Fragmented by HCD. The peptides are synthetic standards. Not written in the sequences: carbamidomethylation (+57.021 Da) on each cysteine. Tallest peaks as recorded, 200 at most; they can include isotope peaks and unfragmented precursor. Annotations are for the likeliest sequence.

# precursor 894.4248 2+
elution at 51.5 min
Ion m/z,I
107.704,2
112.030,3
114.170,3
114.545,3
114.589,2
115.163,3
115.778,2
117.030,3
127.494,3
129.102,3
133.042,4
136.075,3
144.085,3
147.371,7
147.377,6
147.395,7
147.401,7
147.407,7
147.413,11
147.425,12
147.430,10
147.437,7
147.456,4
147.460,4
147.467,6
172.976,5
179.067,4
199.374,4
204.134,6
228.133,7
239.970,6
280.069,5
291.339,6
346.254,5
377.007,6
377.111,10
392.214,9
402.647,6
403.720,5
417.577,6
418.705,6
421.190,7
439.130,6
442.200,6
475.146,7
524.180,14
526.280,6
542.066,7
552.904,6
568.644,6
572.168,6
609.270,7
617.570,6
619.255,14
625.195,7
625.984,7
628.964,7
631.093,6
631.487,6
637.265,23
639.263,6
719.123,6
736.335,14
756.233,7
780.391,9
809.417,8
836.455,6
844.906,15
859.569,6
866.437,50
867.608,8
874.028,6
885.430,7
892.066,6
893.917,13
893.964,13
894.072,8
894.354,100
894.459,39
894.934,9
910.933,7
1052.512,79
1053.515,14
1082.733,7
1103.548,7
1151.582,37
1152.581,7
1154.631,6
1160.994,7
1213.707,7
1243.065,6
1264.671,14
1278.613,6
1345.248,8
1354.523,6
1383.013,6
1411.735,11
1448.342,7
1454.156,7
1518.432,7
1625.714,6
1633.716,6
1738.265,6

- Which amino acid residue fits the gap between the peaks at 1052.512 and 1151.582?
  The difference is 99.070, which corresponds to valine (V), residue mass 99.068.

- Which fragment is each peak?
  129.102: y(1)-H2O, 133.042: C(cam) immonium, 204.134: y(2), 377.111: b(3), 392.214: y(4), 421.190: CFL internal, 524.180: b(4), 609.270: a(5), 619.255: b(5)-H2O, 637.265: b(5), 736.335: b(6), 809.417: y(8), 866.437: y(9), 885.430: parent-H2O++, 1052.512: y(10), 1053.515: y(10) 13C, 1151.582: y(11), 1152.581: y(11) 13C, 1264.671: y(12), 1411.735: y(13)

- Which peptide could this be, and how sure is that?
  SECFLVWGAQAFTSGK
Confidence in the match: high

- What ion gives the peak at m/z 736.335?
  The ion at m/z 736.335 is b(6), corresponding to the first 6 residues (SECFLV), charge 1+.